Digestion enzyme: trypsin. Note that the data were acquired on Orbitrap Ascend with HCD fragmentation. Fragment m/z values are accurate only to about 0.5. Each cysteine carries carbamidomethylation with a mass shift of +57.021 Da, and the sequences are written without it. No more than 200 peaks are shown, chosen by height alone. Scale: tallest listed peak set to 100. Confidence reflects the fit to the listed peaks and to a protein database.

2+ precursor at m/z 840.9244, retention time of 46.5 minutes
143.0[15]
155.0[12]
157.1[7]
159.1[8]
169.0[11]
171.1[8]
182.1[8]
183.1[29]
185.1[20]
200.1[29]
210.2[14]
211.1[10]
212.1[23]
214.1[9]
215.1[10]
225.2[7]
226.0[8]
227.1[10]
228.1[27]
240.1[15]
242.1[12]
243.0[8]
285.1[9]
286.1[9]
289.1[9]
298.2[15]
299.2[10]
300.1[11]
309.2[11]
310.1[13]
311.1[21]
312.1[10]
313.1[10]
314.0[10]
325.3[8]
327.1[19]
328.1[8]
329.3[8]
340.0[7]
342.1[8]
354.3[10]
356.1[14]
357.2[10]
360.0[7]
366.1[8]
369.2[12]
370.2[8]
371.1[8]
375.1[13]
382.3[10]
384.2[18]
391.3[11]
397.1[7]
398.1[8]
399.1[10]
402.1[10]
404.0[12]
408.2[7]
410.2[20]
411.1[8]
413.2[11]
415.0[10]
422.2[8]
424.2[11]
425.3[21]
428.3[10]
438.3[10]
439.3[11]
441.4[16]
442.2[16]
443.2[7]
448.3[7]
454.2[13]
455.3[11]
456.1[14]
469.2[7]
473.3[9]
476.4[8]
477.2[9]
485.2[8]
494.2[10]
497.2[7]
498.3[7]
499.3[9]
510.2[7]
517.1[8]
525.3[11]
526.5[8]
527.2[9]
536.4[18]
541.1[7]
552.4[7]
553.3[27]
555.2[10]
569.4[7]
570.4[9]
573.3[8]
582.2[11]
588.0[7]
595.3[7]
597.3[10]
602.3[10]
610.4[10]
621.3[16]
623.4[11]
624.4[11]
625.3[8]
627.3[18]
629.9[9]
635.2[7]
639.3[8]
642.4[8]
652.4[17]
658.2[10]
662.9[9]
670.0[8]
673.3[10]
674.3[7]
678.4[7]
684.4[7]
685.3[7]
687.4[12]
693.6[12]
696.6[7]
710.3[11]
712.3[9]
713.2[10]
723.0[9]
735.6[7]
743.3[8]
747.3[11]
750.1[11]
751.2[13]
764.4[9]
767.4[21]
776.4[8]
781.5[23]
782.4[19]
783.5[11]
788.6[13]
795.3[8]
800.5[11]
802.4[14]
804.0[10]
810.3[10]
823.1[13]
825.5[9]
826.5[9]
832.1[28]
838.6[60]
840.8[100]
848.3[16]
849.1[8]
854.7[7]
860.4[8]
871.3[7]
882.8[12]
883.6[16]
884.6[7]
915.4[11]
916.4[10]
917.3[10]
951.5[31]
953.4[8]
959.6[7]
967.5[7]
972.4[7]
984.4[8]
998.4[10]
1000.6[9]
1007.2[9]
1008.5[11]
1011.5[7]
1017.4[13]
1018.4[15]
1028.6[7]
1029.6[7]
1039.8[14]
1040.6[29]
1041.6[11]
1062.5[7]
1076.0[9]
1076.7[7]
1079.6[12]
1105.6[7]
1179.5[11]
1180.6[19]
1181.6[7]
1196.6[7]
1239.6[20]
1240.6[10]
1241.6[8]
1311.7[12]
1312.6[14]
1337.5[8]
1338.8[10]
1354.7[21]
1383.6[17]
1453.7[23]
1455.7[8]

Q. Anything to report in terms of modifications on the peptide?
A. Yes, report a heavy SILAC label on K15.

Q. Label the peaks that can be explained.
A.
y2 +GK[+8.0142] 212.1
y3 +I 325.3
y4 +N 439.3
y5 +N 553.3
y6 +V 652.4
y7 +D 767.4
y7²⁺ 384.2
y8 +A 838.6
y9 +L 951.5
y10 +Q 1079.6
y11 +C 1239.6
y12 +D 1354.7
y13 +V 1453.7
b2 +QV 228.1
b3 +V 327.1
b4 +D 442.2
b5 +C 602.3
b3-H2O 309.2
b6-H2O 712.3
b9-H2O 1011.5
a2 200.1
p-H2O²⁺ 832.1
b4+i 443.2
y11+i 1240.6

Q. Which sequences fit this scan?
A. QVVDCQLADVNNIGK[+8.0142] (0.99)

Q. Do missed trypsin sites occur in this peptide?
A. Zero.